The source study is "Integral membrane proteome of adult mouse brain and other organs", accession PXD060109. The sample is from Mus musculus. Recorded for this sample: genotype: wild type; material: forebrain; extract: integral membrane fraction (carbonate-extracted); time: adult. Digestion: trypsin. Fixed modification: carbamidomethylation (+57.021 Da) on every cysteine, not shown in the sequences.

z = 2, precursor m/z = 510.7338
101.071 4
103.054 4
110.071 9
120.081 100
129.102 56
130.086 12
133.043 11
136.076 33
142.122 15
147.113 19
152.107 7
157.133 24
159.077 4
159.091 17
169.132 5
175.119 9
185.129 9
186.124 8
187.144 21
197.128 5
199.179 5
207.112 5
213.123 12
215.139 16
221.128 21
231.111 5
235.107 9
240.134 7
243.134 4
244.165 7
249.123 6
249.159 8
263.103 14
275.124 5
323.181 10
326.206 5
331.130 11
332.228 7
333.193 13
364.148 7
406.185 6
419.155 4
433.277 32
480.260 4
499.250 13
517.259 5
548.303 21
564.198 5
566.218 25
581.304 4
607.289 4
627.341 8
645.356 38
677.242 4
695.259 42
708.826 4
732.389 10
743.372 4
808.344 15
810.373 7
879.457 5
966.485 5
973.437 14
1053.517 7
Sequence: (ac)-GLLECCAR
How sure: 0.99
Close rivals: none
Modifications: acetylation on the N-terminus; Formula: C40H69N13O14S2; Precursor error: +0.2 ppm; Intensity explained: 16%; Bond coverage: 5 of 7; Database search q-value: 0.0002; Residues whose order the peaks leave open: G1-L2, C6-A7
Interpreted peaks: 133.043 [immonium C(cam)], 175.119 [y1], 185.129 [a2], 213.123 [b2], 326.206 [b3], 406.185 [y3], 566.218 [y4], 695.259 [y5], 808.344 [y6]